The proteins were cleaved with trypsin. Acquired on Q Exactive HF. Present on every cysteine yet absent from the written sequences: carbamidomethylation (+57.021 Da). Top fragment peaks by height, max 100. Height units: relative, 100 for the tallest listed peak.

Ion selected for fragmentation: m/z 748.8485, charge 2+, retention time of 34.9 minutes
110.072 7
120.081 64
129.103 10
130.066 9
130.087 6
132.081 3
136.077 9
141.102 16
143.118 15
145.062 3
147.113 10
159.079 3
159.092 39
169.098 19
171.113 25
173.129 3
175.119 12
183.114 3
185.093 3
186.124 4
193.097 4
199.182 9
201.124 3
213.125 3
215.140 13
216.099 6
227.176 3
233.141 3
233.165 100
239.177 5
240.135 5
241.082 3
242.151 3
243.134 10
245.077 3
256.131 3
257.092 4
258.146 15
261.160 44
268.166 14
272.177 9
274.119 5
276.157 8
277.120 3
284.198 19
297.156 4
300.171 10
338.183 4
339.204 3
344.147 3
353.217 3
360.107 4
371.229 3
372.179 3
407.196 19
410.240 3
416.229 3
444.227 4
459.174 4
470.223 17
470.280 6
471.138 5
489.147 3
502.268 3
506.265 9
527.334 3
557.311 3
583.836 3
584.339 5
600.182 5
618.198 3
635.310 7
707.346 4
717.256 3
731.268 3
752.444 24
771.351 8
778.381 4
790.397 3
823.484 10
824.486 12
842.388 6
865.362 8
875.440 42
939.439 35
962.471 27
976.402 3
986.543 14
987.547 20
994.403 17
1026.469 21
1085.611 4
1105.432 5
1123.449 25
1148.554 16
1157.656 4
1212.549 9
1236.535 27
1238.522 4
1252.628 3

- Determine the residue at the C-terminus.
  Lysine, symbol K.

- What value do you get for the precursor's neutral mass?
  It is 1495.682 Da, since (m/z − 1.00728) × 2 gives that value.

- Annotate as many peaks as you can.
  [(120.08, "immonium F"), (129.10, "y1-H2O+"), (130.09, "y1-NH3+"), (147.11, "y1+"), (233.17, "a2+"), (258.15, "y2-H2O+"), (261.16, "b2+"), (276.16, "y2+"), (344.15, "int DEV"), (360.11, "int EDD"), (372.18, "int IEE"), (407.20, "y3+"), (459.17, "int DDEV"), (489.15, "int EEDD"), (506.27, "y4+"), (635.31, "y5+"), (865.36, "y7+"), (976.40, "y8-H2O+"), (994.40, "y8+"), (1105.43, "y9-H2O+"), (1123.45, "y9+"), (1236.54, "y10+")]

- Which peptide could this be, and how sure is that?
  FIIEEDDEVMEK
Estimated confidence: secure, 99%
Other contenders: n/a

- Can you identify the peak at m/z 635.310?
  m/z 635.310 = y5+; the last 5 residues (EVMEK), charge 1+.

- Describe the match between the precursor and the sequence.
  The calculated m/z comes out at 748.8449, for an error of +4.8 ppm.

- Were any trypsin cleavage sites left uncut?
  It has none.